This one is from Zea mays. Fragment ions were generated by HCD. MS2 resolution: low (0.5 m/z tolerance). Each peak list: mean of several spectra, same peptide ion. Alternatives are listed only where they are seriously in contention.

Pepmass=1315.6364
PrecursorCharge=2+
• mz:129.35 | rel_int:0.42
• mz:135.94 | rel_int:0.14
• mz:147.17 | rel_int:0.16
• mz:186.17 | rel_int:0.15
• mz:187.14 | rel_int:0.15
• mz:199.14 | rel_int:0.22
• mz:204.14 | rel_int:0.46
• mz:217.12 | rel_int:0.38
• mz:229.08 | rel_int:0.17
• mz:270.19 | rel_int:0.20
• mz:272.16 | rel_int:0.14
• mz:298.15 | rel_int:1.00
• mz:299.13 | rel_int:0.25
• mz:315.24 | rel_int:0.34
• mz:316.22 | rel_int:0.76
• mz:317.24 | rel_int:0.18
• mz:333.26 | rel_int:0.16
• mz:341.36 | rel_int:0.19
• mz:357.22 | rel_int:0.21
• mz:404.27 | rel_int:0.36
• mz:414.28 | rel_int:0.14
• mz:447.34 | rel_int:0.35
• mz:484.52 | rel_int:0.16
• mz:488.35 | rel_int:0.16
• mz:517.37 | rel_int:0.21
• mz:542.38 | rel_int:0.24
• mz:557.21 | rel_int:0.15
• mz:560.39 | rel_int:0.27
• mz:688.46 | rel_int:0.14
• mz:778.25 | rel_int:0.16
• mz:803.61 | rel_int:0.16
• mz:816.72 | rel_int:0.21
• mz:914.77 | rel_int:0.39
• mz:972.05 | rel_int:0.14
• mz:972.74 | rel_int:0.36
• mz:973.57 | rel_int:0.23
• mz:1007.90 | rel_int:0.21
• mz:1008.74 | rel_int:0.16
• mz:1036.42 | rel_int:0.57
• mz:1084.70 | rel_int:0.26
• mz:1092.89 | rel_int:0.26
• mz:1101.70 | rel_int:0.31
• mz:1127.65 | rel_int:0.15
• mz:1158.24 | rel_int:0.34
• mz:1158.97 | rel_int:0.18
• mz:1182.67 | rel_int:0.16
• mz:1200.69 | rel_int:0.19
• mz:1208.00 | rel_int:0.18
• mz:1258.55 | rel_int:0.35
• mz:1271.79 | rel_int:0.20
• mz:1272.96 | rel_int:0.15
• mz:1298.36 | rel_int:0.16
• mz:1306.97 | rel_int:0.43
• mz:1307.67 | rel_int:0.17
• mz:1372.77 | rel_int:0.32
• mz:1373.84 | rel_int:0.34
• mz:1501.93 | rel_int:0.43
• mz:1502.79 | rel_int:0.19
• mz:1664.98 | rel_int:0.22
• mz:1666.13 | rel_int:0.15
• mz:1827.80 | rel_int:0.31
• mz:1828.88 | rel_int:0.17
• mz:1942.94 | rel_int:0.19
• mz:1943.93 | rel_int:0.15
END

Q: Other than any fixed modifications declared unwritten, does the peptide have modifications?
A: No, none to report.

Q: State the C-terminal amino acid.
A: Lysine (K)

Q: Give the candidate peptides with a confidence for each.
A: DTVMLGADYYETAVERGELLAEGK - 99%

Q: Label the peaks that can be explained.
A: 129.35 (y1-H2O); 135.94 (immonium Y); 147.17 (y1); 186.17 (y2-H2O); 187.14 (y2-NH3); 199.14 (b2-H2O); 204.14 (y2); 217.12 (b2); 298.15 (b3-H2O); 315.24 (y3-H2O); 316.22 (b3); 333.26 (y3); 404.27 (y4); 447.34 (b4); 517.37 (y5); 542.38 (b5-H2O); 560.39 (b5); 688.46 (b7); 803.61 (b8); 816.72 (y8); 914.77 (y16^2); 972.05 (y17^2); 972.74 (y9); 973.57 (y9+i); 1007.90 (y18^2); 1036.42 (y19^2); 1084.70 (y10-NH3); 1092.89 (y20^2); 1101.70 (y10); 1158.24 (y21^2); 1182.67 (y11-H2O); 1200.69 (y11); 1208.00 (y22^2); 1258.55 (b11); 1271.79 (y12); 1272.96 (y12+i); 1306.97 (p-H2O^2); 1372.77 (y13); 1373.84 (y13+i); 1501.93 (y14); 1502.79 (y14+i); 1664.98 (y15); 1666.13 (y15+i); 1827.80 (y16); 1828.88 (y16+i); 1942.94 (y17); 1943.93 (y17+i)